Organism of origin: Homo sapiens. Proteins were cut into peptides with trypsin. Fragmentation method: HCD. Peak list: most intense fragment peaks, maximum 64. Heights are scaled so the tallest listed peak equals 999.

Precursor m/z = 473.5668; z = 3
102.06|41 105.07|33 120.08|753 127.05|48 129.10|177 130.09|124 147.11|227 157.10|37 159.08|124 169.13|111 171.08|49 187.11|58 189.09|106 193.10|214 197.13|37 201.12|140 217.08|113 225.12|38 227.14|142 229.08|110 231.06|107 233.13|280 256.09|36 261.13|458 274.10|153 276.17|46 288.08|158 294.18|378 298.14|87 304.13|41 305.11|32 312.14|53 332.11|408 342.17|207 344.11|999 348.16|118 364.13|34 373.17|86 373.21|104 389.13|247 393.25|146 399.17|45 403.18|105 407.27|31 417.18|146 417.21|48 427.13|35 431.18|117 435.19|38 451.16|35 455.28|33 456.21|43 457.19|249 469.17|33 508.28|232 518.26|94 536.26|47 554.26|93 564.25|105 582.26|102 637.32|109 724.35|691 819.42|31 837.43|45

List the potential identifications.
M(+15.99)LSSFLSEDVFK (confidence 99%)

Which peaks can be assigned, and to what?
imm E at 102.06, imm F at 120.08, y1-H2O at 129.10, y1-NH3 at 130.09, y1 at 147.11, internal SE-CO at 189.09, y3 2+ at 197.13, internal LS at 201.12, internal SE at 217.08, a2 at 233.13, b2 at 261.13, y2-H2O at 276.17, y2 at 294.18, internal SED at 332.11, b3 at 348.16, y3 at 393.25, b4-H2O at 417.18, internal SEDV at 431.18, b4 at 435.19, y4 at 508.28, b5-CH4SO at 518.26, a5 at 554.26, b5-H2O at 564.25, b5 at 582.26, y5 at 637.32, y6 at 724.35, y7-H2O at 819.42, y7 at 837.43

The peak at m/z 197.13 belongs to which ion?
m/z 197.13 = y3 2+; the last 3 residues (VFK), charge 2+.

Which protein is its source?
Aminopeptidase N (ANPEP, P15144), residues 486 to 497.

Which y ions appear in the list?
y1, y2, y3, y4, y5, y6 and y7.